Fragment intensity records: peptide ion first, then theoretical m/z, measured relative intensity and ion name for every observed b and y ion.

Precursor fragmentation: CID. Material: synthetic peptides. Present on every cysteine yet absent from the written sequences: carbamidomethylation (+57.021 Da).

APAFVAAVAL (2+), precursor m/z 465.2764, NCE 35
Ion at 727.4138, int. 999 <b8>;
Ion at 798.4509, int. 959 <b9>;
Ion at 203.1390, int. 446 <y2>;
Ion at 486.2711, int. 237 <b5>;
Ion at 444.2816, int. 206 <y5>;
Ion at 628.3453, int. 182 <b7>;
Ion at 387.2027, int. 158 <b4>;
Ion at 302.2074, int. 104 <y3>;
Ion at 557.3082, int. 56 <b6>;
Ion at 373.2445, int. 42 <y4>;
Ion at 132.1019, int. 29 <y1>;
Ion at 543.3501, int. 24 <y6>;
Ion at 240.1343, int. 6 <b3>;
Ion at 858.5084, int. 3 <y9>;
Ion at 169.0972, int. 2 <b2>;
Ion at 690.4185, int. 1 <y7>;
Ion at 761.4556, int. 1 <y8>

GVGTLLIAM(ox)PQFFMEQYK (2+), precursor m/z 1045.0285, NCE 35
Ion at 1217.5659, int. 999 <y9>;
Ion at 1435.6384, int. 860 <y11>;
Ion at 1016.5178, int. 843 <y17 2+>;
Ion at 969.5438, int. 424 <b10>;
Ion at 1364.6013, int. 383 <y10>;
Ion at 1548.7225, int. 266 <y12>;
Ion at 872.4910, int. 214 <b9>;
Ion at 654.4185, int. 141 <b7>;
Ion at 992.4546, int. 134 <y7>;
Ion at 1661.8066, int. 123 <y13>;
Ion at 1522.7797, int. 123 <b14>;
Ion at 845.3862, int. 116 <y6>;
Ion at 887.9490, int. 103 <y14 2+>;
Ion at 698.3178, int. 80 <y5>;
Ion at 1244.6708, int. 75 <b12>;
Ion at 1942.9442, int. 70 <b17>;
Ion at 725.4556, int. 61 <b8>;
Ion at 774.8649, int. 61 <y12 2+>;
Ion at 831.4069, int. 61 <y13 2+>;
Ion at 567.2773, int. 61 <y4>;
Ion at 1651.8223, int. 57 <b15>;
Ion at 1391.7391, int. 54 <b13>;
Ion at 938.4728, int. 52 <y15 2+>;
Ion at 609.2866, int. 45 <y9 2+>;
Ion at 541.3344, int. 44 <b6>;
Ion at 315.1663, int. 41 <b4>;
Ion at 438.2347, int. 36 <y3>;
Ion at 718.3229, int. 36 <y11 2+>;
Ion at 1120.5132, int. 32 <y8>;
Ion at 1097.6023, int. 31 <b11>;
Ion at 310.1761, int. 21 <y2>;
Ion at 1779.8809, int. 21 <b16>;
Ion at 428.2504, int. 20 <b5>;
Ion at 1774.8906, int. 17 <y14>

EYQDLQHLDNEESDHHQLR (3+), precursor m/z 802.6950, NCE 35
Ion at 815.3718, int. 999 <y13 2+>;
Ion at 993.4567, int. 959 <y16 2+>;
Ion at 690.3004, int. 849 <y11 2+>;
Ion at 690.3794, int. 849 <y5>;
Ion at 935.9432, int. 601 <y15 2+>;
Ion at 345.6934, int. 598 <y5 2+>;
Ion at 553.3205, int. 596 <y4>;
Ion at 746.8424, int. 588 <y12 2+>;
Ion at 632.7869, int. 543 <y10 2+>;
Ion at 879.4011, int. 361 <y14 2+>;
Ion at 403.2068, int. 344 <y6 2+>;
Ion at 1057.4860, int. 295 <y17 2+>;
Ion at 416.2616, int. 256 <y3>;
Ion at 511.2441, int. 218 <y8 2+>;
Ion at 892.4384, int. 215 <y7>;
Ion at 777.3414, int. 185 <b6>;
Ion at 927.3823, int. 170 <b15 2+>;
Ion at 1142.5112, int. 167 <b9>;
Ion at 446.7228, int. 143 <y7 2+>;
Ion at 914.4003, int. 123 <b7>;
Ion at 649.2828, int. 115 <b5>;
Ion at 1027.4844, int. 105 <b8>;
Ion at 1264.5665, int. 94 <y10>;
Ion at 1116.4830, int. 93 <b18 2+>;
Ion at 288.2030, int. 92 <y2>;
Ion at 1716.6984, int. 91 <b14>;
Ion at 1059.9410, int. 81 <b17 2+>;
Ion at 1021.4810, int. 80 <y8>;
Ion at 536.1987, int. 75 <b4>;
Ion at 575.7654, int. 74 <y9 2+>;
Ion at 995.9117, int. 67 <b16 2+>;
Ion at 757.8234, int. 60 <b12 2+>;
Ion at 1385.5968, int. 59 <b11>;
Ion at 277.1639, int. 58 <y4 2+>;
Ion at 1379.5935, int. 45 <y11>;
Ion at 1514.6394, int. 35 <b12>;
Ion at 1150.5236, int. 34 <y9>;
Ion at 293.1132, int. 33 <b2>;
Ion at 421.1718, int. 27 <b3>;
Ion at 1256.5542, int. 24 <b10>;
Ion at 1492.6775, int. 15 <y12>;
Ion at 514.2458, int. 15 <b8 2+>;
Ion at 457.7038, int. 14 <b7 2+>;
Ion at 858.8528, int. 13 <b14 2+>;
Ion at 805.4064, int. 11 <y6>;
Ion at 1601.6714, int. 8 <b13>;
Ion at 1853.7573, int. 7 <b15>;
Ion at 1629.7365, int. 4 <y13>;
Ion at 801.3394, int. 4 <b13 2+>